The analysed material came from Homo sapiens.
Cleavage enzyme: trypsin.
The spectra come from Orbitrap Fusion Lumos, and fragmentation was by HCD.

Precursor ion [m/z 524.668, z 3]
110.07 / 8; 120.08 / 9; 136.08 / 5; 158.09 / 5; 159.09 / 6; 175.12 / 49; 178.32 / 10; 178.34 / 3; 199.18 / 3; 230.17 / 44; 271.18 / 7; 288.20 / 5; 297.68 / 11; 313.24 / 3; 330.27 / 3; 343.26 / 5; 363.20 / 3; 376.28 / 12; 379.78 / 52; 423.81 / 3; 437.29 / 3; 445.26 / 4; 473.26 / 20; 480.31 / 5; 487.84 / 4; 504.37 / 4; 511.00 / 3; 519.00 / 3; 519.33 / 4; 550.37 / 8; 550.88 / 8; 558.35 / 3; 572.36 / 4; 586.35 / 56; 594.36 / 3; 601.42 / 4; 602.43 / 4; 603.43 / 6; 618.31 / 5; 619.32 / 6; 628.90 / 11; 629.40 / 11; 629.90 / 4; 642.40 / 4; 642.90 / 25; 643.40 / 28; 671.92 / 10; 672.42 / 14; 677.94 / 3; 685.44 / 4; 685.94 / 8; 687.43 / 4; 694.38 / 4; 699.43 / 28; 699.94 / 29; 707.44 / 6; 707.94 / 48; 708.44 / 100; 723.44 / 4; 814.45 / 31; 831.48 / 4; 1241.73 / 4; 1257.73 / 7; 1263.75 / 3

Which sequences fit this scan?
(tmt)-GGELLDK(tmt)ILR (0.99)

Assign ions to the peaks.
175.12: y1
288.20: y2
379.78: y4^2
437.29: y5^2
550.37: y7^2
643.40: y9^2
473.26: b3
699.43: b5
814.45: b6
586.35: b7^2
642.90: b8^2
158.09: y1-NH3
271.18: y2-NH3
445.26: a3
519.00: p-NH3^3
230.17: intact tag
519.33: p-NH3^3 M+1
550.88: y7^2 M+1

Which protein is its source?
Ribosomal protein S6 kinase alpha-1 (RPS6KA1, Q15418), residues 494 to 503 (not unique: other genes encoding it, 1).

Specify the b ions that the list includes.
b3, b5, b6, b7 and b8.

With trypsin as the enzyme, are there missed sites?
The peptide has 1, after K7.